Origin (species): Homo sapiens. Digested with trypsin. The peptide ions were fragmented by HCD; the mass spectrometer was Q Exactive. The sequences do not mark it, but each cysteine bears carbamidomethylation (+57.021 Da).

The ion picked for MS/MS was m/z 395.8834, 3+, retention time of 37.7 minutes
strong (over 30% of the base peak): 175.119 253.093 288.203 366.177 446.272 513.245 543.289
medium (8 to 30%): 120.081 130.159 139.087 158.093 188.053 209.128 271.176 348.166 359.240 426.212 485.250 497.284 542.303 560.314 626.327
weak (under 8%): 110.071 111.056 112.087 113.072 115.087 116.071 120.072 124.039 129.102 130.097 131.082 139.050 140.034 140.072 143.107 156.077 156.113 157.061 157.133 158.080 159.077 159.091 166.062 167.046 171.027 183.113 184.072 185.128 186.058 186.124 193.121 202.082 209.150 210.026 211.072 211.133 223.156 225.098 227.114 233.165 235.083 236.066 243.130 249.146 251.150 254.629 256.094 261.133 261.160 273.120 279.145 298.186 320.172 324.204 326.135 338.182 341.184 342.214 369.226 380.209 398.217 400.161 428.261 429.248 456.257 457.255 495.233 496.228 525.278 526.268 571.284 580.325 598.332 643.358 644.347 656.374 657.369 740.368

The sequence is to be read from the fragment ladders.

For the precursor at m/z 395.8834 in charge state 3+, the neutral mass is 1184.628 Da.

From the C-terminus, the y series, with water plus one proton (19.018) as its origin:
y1 175.119: +156.101 = R
y2 288.203: +113.084 = L/I
y3 359.240: +71.037 = A
y4 446.272: +87.032 = S
y5 560.314: +114.042 = N
Subtract the last y ion from the whole peptide (MH+): 625.32 = unidentified residues

We read the b series from the N-terminus, starting from a proton (1.007):
b2 253.093: +252.086 = a gap that may be D + H (this step gives no order)
b3 366.177: +113.084 = L/I
b4 513.245: +147.068 = F
b5 626.327: +113.082 = L/I
b6 740.368: +114.041 = N

Combined: (252.086 Da)LFLNSALR. These steps give only the mass of each gap. I and L are not distinguished.

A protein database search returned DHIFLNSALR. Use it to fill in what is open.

252.086: DH, 252.086 by calculation
Its calculated mass is 1184.630 Da, and the precursor gives 1184.628.

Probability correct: 99%
Ion assignments:
110.07 immonium H
112.09 immonium R-17
120.08 immonium F
131.08 internal SA-28
157.13 internal AL-28
158.09 y1-17
159.08 internal SA
175.12 y1
184.07 internal NS-18
185.13 internal AL
202.08 internal NS
223.16 internal HI-28
225.10 a2
233.17 internal IF-28
235.08 b2-18
251.15 internal HI
253.09 b2
261.16 internal IF
271.18 y2-17
273.12 internal NSA
288.20 y2
338.18 a3
342.21 y3-17
348.17 b3-18
359.24 y3
366.18 b3
398.22 internal HIF
428.26 y4-18
429.25 y4-17
446.27 y4
485.25 a4
495.23 b4-18
513.25 b4
542.30 y5-18
543.29 y5-17
560.31 y5
598.33 a5
626.33 b5
656.37 y6-17
740.37 b6